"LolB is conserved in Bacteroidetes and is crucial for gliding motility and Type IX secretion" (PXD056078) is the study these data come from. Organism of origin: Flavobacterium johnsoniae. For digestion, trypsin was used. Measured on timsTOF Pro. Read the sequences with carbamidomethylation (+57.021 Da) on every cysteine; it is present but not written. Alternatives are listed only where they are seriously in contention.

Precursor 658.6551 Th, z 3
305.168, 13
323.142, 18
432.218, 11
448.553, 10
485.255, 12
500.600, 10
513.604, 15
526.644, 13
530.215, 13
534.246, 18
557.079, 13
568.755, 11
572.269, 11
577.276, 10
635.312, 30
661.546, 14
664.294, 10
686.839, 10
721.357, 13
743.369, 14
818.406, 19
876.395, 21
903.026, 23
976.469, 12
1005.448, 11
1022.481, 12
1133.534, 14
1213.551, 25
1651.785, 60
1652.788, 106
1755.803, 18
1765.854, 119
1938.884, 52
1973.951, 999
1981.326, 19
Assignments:
y3: 432.218
y7: 876.395
y8: 1005.448
y9: 1133.534
y14: 1651.785
y15: 1765.854
b3: 323.142
b5: 534.246
b9^2+: 485.255
b11: 1213.551
b13^2+: 721.357
y6-H2O: 743.369
b15-H2O: 1652.788
Candidates, best first:
- AHNPNGHLKEDEVTQER (prob. 95%)
Modifications: none
Elemental formula: C81H128N28O30
Theoretical neutral mass: 1972.9351 Da
Precursor error: +4.2 ppm
Share of listed intensity explained: 25%
Bonds covered: 9 of 16
Source protein: L-glyceraldehyde 3-phosphate reductase (SAMN05444388_102538, A0A1M5JHH8)
Residues: 232-248
Taxon: Flavobacterium johnsoniae
Residues the ladder does not order: A1-H2, P4-N5, G6-L8, E12-V13, Q15-R17